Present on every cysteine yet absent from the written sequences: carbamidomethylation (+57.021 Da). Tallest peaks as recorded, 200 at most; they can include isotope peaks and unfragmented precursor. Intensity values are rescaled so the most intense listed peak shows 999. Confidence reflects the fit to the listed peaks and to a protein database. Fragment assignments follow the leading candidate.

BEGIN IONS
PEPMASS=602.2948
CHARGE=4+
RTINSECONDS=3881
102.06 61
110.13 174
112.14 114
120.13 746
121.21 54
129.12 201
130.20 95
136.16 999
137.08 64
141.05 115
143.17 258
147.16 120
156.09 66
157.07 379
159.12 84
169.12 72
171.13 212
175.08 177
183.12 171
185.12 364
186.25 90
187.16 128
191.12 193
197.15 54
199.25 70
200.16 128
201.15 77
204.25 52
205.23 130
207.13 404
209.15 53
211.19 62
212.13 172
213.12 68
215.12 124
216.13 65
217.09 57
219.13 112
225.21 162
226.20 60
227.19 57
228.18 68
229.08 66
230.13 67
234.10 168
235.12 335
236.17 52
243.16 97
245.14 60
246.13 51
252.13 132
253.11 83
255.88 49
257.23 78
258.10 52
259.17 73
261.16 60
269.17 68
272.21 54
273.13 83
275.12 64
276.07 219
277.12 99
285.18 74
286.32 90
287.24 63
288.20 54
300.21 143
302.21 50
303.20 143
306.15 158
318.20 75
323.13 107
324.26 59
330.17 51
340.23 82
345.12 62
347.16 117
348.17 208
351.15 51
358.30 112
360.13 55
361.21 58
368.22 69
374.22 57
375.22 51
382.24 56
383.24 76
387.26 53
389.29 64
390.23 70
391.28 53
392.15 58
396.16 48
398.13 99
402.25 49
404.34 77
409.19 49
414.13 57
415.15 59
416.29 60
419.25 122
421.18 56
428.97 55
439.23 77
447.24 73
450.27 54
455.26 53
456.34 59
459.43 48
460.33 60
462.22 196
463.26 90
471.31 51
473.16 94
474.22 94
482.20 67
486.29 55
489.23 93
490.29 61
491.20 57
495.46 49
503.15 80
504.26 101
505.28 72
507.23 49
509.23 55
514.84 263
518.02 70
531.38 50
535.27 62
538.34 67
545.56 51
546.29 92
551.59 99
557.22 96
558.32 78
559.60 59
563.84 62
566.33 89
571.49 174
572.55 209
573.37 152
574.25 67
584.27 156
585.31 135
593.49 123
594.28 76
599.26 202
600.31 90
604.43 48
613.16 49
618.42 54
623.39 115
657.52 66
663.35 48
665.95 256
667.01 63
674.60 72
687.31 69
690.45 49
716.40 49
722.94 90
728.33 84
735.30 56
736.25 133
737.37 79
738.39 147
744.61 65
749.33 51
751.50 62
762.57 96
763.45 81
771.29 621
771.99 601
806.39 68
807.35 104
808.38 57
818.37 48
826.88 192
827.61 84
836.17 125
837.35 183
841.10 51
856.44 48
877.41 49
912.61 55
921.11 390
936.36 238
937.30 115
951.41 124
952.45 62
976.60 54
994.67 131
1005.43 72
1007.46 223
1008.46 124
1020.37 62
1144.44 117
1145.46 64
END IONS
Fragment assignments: 175.08 = y1, 276.07 = y2, 462.22 = y3, 599.26 = y4, 807.35 = y6, 936.36 = y7, 1007.46 = y8, 504.26 = y8^2, 1144.44 = y9, 665.95 = y10^2, 722.94 = y11^2, 771.29 = y12^2, 921.11 = y15^2, 994.67 = y16^2, 185.12 = b2, 348.17 = b3, 419.25 = b4, 566.33 = b5, 330.17 = b3-H2O, 157.07 = a2 or y1-H2O, 826.88 = b15-H2O^2 or y13-H2O^2, 836.17 = b15^2 or y13^2, 110.13 = immonium H, 120.13 = immonium F, 136.16 = immonium Y, 159.12 = immonium W, 600.31 = y4 M+1, 808.38 = y6 M+1, 937.30 = y7 M+1, 1008.46 = y8 M+1, 1145.46 = y9 M+1
Match: IAYAFGLEPNWHAEAHHWTR (99%)
PTMs: none | Formula: C113H152N32O28 | Calculated monoisotopic mass: 2405.1454 Da | Precursor mass error: +2.0 ppm | Intensity explained: 32% | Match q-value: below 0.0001 | Protein: Putative endodeoxyribonuclease (SPN3US_0206, G5DEU9) | Organism: Salmonella phage | Neutral mass: 2405.150 Da

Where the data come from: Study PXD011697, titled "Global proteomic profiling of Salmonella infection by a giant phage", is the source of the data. Taxonomy: Salmonella phage SPN3US. The sample: material: cells; medium: M9CA medium with glucose. The peptides come from proteins digested with trypsin. Note that the instrument was Orbitrap Fusion Lumos. Fragment masses are of low resolution, good to about 0.5 m/z.